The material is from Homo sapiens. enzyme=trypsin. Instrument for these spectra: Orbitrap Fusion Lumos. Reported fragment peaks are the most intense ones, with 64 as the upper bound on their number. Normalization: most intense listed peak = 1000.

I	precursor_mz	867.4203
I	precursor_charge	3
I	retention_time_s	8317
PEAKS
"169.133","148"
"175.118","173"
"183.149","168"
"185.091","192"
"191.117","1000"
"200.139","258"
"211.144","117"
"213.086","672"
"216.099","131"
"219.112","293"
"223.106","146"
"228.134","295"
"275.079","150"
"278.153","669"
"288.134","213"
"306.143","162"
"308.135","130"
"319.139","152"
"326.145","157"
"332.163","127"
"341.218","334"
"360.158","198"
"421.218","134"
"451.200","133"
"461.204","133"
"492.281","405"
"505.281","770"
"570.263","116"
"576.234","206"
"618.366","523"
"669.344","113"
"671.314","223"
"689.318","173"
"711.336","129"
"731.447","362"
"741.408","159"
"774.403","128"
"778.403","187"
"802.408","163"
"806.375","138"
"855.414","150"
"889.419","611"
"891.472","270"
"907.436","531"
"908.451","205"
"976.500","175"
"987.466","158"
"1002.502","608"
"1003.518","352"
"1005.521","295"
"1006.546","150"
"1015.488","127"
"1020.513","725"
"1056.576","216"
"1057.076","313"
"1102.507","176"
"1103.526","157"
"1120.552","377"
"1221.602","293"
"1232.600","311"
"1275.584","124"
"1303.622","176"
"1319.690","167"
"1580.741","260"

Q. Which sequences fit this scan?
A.
#1 AFSYLSHTIPDFTDNC(cam)LINIMK (confidence 99%)

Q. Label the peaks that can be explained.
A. internal IP-28 at 183.149; internal PD-28 at 185.091; a2 at 191.117; internal IN-28 at 200.139; internal IP at 211.144; internal PD at 213.086; b2 at 219.112; internal IN at 228.134; internal NC(cam) at 275.079; y2 at 278.153; b3-18 at 288.134; b3 at 306.143; internal SHT-18 at 308.135; internal SHT at 326.145; internal LIN at 341.218; internal PDF at 360.158; b4-18 at 451.200; internal PDFT at 461.204; y4 at 505.281; y5 at 618.366; y6 at 731.447; b7 at 806.375; b8-18 at 889.419; y7 at 891.472; b8 at 907.436; b9-18 at 1002.502; y8 at 1005.521; b9 at 1020.513; y9-17 at 1103.526; y9 at 1120.552; y10 at 1221.602; b11 at 1232.600; y13 at 1580.741

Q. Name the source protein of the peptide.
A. Beta,beta-carotene 15,15'-dioxygenase (BCO1, Q9HAY6), residues 109 to 130.